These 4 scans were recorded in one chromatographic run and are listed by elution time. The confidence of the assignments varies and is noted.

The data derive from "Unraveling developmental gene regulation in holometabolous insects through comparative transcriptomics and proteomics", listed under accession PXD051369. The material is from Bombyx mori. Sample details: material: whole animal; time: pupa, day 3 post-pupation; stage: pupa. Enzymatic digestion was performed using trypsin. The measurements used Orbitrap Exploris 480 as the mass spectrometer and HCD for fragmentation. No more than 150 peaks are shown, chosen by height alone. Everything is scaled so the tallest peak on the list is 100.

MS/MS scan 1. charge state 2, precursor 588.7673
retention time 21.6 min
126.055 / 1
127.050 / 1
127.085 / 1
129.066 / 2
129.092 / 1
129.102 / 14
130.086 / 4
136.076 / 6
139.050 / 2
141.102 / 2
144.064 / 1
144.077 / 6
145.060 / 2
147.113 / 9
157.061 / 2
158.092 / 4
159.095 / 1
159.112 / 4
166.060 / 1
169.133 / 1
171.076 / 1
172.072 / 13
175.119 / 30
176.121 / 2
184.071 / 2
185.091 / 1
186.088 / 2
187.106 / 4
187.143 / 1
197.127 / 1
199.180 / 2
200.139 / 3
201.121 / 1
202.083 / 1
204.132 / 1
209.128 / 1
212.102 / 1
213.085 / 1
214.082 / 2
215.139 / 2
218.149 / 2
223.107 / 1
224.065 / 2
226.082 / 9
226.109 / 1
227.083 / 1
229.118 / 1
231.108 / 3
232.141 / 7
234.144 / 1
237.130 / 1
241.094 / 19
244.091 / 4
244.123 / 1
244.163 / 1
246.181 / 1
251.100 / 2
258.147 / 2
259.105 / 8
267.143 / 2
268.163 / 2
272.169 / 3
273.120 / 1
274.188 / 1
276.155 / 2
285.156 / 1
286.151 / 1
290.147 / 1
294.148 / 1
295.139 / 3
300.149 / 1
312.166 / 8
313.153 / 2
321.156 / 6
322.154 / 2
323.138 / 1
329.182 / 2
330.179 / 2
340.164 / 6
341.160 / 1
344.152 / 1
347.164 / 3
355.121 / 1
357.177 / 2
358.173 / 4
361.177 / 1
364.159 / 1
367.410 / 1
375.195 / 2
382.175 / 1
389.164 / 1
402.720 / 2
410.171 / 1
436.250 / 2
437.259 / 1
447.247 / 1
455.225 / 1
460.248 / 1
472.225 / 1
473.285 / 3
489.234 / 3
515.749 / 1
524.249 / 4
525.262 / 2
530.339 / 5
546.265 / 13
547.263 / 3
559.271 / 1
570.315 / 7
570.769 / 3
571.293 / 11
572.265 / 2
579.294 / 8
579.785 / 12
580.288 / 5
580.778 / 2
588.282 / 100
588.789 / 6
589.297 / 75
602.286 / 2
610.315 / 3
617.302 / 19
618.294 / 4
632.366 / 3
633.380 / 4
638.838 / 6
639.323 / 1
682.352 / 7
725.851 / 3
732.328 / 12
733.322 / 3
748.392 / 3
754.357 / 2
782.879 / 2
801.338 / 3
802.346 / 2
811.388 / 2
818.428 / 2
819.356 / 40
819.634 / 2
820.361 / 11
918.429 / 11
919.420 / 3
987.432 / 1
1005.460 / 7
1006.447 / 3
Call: [+57.0215]-GGSVSDAGGAADR 0.70
Marked peaks: 175.12 -> y1 | 290.15 -> y2 | 546.27 -> y6 | 617.30 -> y7 | 732.33 -> y8 | 819.36 -> y9 | 918.43 -> y10 | 1005.46 -> y11 | 172.07 -> b2 | 259.11 -> b3 | 358.17 -> b4 | 158.09 -> y1-NH3 | 273.12 -> y2-NH3 | 300.15 -> y7-H2O^2 | 241.09 -> b3-H2O | 340.16 -> b4-H2O | 144.08 -> a2 | 231.11 -> a3 | 330.18 -> a4 | 127.05 -> int(GS-H2O) | 129.07 -> int(AG) | 145.06 -> int(GS) | 159.11 -> int(SV-CO) | 186.09 -> int(AGG) | 187.11 -> int(SV) | 389.16 -> int(SVSD) | 159.10 -> y1-NH3 13C | 176.12 -> y1 13C | 820.36 -> y9 13C

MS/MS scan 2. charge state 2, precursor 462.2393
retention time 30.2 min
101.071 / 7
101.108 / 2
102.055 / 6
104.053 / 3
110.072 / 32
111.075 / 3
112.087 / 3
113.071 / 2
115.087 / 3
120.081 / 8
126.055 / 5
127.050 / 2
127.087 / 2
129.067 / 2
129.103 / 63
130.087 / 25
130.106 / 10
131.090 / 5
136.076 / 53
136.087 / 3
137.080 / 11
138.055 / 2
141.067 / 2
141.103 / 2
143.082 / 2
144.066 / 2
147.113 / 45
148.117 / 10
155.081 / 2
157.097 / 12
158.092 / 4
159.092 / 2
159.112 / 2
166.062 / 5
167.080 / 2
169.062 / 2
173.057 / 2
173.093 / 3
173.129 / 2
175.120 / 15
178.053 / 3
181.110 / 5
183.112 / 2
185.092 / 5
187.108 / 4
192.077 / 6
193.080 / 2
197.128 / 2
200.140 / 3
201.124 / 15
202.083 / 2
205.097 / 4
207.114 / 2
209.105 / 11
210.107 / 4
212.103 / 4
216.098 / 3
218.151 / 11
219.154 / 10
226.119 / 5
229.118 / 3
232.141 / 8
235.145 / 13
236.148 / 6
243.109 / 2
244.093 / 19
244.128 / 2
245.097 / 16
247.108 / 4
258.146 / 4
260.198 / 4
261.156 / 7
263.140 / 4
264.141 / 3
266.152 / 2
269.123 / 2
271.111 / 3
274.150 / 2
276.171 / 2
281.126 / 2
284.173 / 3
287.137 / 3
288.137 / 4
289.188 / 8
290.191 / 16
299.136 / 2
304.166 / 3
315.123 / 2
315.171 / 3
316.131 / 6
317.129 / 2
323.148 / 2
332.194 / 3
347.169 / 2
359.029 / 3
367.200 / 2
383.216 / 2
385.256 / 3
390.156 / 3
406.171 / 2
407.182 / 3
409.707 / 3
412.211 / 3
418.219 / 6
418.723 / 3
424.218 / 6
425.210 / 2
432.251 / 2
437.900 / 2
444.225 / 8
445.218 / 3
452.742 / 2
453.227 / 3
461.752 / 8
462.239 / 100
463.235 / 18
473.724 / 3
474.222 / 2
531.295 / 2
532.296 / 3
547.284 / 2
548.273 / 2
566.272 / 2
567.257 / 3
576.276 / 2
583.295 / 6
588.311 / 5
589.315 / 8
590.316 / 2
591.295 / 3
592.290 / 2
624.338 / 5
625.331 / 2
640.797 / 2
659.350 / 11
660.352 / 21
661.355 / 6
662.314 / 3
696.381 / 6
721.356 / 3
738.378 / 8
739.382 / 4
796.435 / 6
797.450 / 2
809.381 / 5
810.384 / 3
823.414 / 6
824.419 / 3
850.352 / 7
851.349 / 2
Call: SPNSLYNK selected as M+1 0.99
Formula: C40H63N11O14
Monoisotopic mass: 921.4556 Da
Marked peaks: 147.11 -> y1 | 261.16 -> y2 | 424.22 -> y3 | 624.34 -> y5 | 738.38 -> y6 | 418.22 -> y7^2 | 185.09 -> b2 | 299.14 -> b3 | 662.31 -> b6 | 129.10 -> y1-H2O | 130.09 -> y1-NH3 | 244.13 -> y2-NH3 | 721.36 -> y6-NH3 | 409.71 -> y7-NH3^2 | 167.08 -> b2-H2O | 281.13 -> b3-H2O | 157.10 -> a2 | 453.23 -> precursor-NH3^2 | 101.11 -> imm K | 136.08 -> imm Y | 130.11 -> y1-H2O 13C | 131.09 -> y1-NH3 13C | 137.08 -> imm Y 13C | 148.12 -> y1 13C | 418.72 -> y7^2 13C | 739.38 -> y6 13C

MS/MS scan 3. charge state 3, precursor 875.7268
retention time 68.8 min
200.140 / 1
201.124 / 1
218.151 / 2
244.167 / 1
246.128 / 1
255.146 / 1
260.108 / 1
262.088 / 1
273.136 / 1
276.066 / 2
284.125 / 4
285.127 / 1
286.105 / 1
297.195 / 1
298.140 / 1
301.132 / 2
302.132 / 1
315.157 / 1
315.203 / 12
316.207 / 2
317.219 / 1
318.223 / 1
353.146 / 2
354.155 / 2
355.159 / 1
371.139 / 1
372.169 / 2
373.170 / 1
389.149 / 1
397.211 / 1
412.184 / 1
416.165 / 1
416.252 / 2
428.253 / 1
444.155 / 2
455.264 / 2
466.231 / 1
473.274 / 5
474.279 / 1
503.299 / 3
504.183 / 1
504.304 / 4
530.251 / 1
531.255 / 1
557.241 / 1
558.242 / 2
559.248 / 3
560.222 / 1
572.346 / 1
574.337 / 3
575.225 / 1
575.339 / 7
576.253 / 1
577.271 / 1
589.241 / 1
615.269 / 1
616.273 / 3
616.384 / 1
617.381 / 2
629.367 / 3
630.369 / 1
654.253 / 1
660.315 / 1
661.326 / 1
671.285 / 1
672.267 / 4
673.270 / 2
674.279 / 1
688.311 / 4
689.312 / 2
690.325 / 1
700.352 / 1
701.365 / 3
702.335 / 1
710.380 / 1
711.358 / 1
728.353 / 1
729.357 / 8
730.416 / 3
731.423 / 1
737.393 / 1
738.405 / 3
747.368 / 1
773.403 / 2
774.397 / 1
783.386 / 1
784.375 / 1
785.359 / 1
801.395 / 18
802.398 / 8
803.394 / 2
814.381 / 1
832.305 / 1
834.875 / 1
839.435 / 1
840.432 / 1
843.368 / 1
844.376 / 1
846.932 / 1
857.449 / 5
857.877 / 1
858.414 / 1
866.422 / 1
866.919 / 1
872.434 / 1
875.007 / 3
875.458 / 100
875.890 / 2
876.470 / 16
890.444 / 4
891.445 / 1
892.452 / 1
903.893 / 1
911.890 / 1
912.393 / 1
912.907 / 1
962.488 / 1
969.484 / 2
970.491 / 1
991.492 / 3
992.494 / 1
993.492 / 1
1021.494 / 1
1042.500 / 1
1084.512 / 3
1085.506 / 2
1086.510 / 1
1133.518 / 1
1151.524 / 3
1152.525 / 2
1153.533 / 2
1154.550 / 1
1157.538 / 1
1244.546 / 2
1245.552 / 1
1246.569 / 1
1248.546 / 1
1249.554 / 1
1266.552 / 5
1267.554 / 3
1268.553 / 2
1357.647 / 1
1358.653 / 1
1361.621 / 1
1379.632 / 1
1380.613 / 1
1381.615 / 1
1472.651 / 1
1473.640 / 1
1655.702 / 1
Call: KGDQC[+57.0215]VLPADC[+57.0215]LDC[+57.0215]TC[+57.0215]TGVGTPAK selected as M+2 0.99
Formula: C105H175N31O39S4
Monoisotopic mass: 2622.1546 Da
Marked peaks: 218.15 -> y2 | 315.20 -> y3 | 416.25 -> y4 | 473.27 -> y5 | 572.35 -> y6 | 629.37 -> y7 | 730.42 -> y8 | 890.44 -> y9 | 991.49 -> y10 | 1151.52 -> y11 | 1266.55 -> y12 | 1379.63 -> y13 | 690.33 -> y13^2 | 911.89 -> y17^2 | 589.24 -> b5 | 688.31 -> b6 | 801.40 -> b7 | 969.48 -> b9 | 1084.51 -> b10 | 1244.55 -> b11 | 1472.65 -> b13 | 200.14 -> y2-H2O | 201.12 -> y2-NH3 | 297.20 -> y3-H2O | 455.26 -> y5-H2O | 872.43 -> y9-H2O | 1133.52 -> y11-H2O | 1248.55 -> y12-H2O | 1361.62 -> y13-H2O | 284.13 -> b3-NH3 | 412.18 -> b4-NH3 | 671.29 -> b6-NH3 | 783.39 -> b7-H2O | 784.38 -> b7-NH3 | 660.32 -> a6 | 773.40 -> a7 | 260.11 -> int(C[+57.0215]V) | 262.09 -> int(C[+57.0215]T) | 276.07 -> int(DC[+57.0215]) | 389.15 -> int(DC[+57.0215]L) | 397.21 -> int(LPAD) | 444.16 -> int(PADC[+57.0215]) | 557.24 -> int(PADC[+57.0215]L) | 672.27 -> int(PADC[+57.0215]LD) | 285.13 -> b3-NH3 13C | 316.21 -> y3 13C | 474.28 -> y5 13C | 558.24 -> int(PADC[+57.0215]L) 13C | 559.25 -> int(PADC[+57.0215]L) 13C2 | 630.37 -> y7 13C | 673.27 -> int(PADC[+57.0215]LD) 13C | 674.28 -> int(PADC[+57.0215]LD) 13C2 | 689.31 -> b6 13C | 731.42 -> y8 13C | 802.40 -> b7 13C | 803.39 -> b7 13C2 | 891.45 -> y9 13C | 892.45 -> y9 13C2 | 912.39 -> y17^2 13C | 970.49 -> b9 13C | 992.49 -> y10 13C | 993.49 -> y10 13C2 | 1085.51 -> b10 13C | 1086.51 -> b10 13C2 | 1152.53 -> y11 13C | 1153.53 -> y11 13C2 | 1245.55 -> b11 13C | 1249.55 -> y12-H2O 13C | 1267.55 -> y12 13C | 1268.55 -> y12 13C2

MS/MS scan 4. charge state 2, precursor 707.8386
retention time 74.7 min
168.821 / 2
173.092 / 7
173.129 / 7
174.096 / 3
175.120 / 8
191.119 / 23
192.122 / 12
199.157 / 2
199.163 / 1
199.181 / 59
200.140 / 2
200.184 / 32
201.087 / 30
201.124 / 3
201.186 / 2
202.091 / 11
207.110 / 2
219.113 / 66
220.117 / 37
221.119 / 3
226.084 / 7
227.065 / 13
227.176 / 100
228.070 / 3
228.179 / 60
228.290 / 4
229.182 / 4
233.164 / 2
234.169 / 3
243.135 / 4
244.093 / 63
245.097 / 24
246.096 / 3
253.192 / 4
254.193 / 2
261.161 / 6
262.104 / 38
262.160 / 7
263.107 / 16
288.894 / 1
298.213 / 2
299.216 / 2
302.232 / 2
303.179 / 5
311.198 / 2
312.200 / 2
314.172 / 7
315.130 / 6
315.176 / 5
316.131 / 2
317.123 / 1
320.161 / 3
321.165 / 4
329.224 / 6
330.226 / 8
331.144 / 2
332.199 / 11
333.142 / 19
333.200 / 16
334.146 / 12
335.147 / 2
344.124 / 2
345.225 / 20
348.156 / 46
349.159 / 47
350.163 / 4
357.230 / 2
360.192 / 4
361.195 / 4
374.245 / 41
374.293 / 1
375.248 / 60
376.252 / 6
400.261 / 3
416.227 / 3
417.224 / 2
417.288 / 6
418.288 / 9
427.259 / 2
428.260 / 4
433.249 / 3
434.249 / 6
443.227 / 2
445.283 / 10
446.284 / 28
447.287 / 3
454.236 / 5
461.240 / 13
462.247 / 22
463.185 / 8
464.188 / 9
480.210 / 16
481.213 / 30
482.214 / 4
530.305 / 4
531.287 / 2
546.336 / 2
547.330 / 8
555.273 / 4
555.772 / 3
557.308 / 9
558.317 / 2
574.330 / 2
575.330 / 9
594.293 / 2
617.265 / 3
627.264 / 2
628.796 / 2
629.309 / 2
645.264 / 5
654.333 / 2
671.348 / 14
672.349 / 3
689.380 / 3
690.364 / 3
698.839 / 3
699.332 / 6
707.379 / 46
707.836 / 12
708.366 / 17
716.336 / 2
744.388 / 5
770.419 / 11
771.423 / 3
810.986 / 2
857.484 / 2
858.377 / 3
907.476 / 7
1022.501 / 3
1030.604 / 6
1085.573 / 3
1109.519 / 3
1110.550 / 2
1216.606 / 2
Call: TGFSDHVNPDGIR 0.90
Formula: C60H91N19O21
Monoisotopic mass: 1413.6637 Da
Marked peaks: 175.12 -> y1 | 345.23 -> y3 | 557.31 -> y5 | 671.35 -> y6 | 770.42 -> y7 | 907.48 -> y8 | 454.24 -> y8^2 | 1022.50 -> y9 | 555.27 -> y10^2 | 645.26 -> b6 | 858.38 -> b8 | 443.23 -> y4-NH3 | 617.27 -> a6 | 698.84 -> precursor-H2O^2 | 699.33 -> precursor-NH3^2 | 707.84 -> precursor^2 | 555.77 -> y10^2 13C | 558.32 -> y5 13C | 672.35 -> y6 13C | 771.42 -> y7 13C